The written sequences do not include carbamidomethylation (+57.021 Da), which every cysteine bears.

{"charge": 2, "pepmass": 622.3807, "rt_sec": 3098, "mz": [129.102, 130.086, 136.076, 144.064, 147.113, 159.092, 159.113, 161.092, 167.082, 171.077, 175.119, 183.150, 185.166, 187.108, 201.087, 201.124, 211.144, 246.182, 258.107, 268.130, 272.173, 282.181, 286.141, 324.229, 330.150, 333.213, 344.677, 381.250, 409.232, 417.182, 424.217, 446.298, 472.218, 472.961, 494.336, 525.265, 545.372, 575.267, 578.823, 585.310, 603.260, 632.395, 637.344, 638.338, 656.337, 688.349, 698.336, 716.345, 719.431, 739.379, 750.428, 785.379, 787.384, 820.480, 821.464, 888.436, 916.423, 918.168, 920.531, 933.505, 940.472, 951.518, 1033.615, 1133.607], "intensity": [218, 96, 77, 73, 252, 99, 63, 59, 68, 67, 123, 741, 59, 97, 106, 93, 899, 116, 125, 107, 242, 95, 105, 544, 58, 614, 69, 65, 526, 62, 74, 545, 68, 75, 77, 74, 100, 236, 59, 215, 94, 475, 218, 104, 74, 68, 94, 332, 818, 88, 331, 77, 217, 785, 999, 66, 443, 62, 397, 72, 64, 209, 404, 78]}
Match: PLLVALLDHPR
Chance of being right: 99%
Also possible: nothing close
Modifications: none
Formula: C58H98N16O14
Share of listed intensity explained: 39%
Bond coverage: 8 of 10
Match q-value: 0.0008
Protein match: Splicing regulator ARVCF (ARVCF, O00192)
Location: 403-413
Organism: Homo sapiens
Neutral mass: 1242.747 Da
Assigned peaks: y7 (821.464); b2 (211.144); a2 (183.150); b3 (324.229); y3 (409.232); y9 (1033.615); y8 (920.531); y6 (750.428); y2 (272.173); y5 (637.344); y1 (175.119); b5 (494.336)

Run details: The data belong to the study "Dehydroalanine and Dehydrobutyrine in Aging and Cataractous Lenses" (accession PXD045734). Material from Homo sapiens was analysed. Conditions of this sample: material: lens fiber cells; extract: urea-insoluble fraction. Digestion protease: trypsin. MS instrument: Q Exactive | fragmentation: HCD.